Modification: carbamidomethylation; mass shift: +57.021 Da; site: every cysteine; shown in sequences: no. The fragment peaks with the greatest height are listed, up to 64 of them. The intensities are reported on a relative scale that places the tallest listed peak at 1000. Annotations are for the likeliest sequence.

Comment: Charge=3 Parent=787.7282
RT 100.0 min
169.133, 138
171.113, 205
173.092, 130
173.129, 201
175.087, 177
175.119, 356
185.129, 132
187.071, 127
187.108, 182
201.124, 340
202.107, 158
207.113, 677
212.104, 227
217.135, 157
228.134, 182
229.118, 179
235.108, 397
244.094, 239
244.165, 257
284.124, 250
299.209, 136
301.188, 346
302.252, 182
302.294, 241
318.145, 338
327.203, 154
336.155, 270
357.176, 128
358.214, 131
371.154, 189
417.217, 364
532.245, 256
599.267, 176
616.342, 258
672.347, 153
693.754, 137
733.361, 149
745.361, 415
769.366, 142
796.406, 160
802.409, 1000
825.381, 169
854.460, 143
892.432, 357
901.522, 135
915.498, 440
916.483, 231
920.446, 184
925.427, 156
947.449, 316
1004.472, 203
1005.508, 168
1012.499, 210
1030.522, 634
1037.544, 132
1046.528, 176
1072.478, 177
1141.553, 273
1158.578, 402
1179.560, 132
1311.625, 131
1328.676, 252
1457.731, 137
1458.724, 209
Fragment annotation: 171.113 = int(GL), 173.129 = int(TV-CO), 187.071 = int(AD), 187.108 = int(VS), 201.124 = int(TV), 207.113 = a2, 229.118 = int(VE), 235.108 = b2, 244.094 = int(QD), 244.165 = y2, 284.124 = int(PAD), 301.188 = y3, 318.145 = b3-H2O, 336.155 = b3, 357.176 = int(LQD), 371.154 = int(SPAD), 417.217 = b4-H2O, 616.342 = y5, 802.409 = y7, 915.498 = y8, 1012.499 = y9-H2O, 1030.522 = y9, 1141.553 = y10-NH3, 1158.578 = y10, 1328.676 = y12, 1457.731 = y13, 1458.724 = y13 isotope
Peptide matches:
1. SFTVSPADVEGLQDLGEW(+15.99)LGPK [0.75]
Neutral mass: 2360.163 Da

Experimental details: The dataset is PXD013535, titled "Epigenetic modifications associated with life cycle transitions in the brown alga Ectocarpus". The sample derives from Ectocarpus siliculosus. The study surveys histone post-translational modifications in the brown alga Ectocarpus by mass spectrometry of gel-purified histones. It combines this census with ChIP-seq and RNA-seq of sporophyte and gametophyte generations to relate histone marks to generation-biased gene expression. The deposited runs are identification runs. The sample: strain: Ec32; material: histones from isolated nuclei; extract: acid-extracted histones, SDS-PAGE gel band, protease digest. The digestion used trypsin. Spectra were recorded on Q Exactive HF-X using HCD fragmentation.